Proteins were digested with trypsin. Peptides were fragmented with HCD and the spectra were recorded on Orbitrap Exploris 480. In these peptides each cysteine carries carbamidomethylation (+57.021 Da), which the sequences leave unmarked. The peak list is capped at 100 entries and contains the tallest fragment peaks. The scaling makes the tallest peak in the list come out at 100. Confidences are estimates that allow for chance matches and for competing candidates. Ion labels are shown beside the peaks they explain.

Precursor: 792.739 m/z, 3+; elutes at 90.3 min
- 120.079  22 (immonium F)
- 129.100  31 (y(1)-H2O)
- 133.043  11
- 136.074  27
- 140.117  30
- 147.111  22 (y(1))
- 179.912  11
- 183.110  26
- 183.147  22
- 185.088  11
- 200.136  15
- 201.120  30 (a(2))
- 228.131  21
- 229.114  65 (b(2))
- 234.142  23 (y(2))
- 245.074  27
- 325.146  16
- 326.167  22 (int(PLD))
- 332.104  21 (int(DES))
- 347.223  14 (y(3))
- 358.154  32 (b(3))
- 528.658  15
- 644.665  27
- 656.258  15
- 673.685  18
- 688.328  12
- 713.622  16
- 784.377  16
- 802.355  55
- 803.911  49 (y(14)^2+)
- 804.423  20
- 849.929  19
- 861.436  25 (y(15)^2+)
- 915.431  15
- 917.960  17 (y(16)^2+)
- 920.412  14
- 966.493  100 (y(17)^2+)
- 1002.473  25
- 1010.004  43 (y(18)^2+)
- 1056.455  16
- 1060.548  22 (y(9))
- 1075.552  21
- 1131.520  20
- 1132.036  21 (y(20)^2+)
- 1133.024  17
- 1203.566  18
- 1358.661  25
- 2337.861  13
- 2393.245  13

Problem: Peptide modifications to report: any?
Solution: No reportable modification.

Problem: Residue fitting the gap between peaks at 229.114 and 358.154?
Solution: The separation is 129.040, consistent with glutamate (E) at residue mass 129.043.

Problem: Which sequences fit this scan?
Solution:
1. IDESPLDGKVFDREGLEELSK [confident, 99%]

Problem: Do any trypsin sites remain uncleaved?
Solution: Number missed: 2, directly after K9 and R13.

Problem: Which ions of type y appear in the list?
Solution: y1, y2, y3, y9, y14, y15, y16, y17, y18 and y20.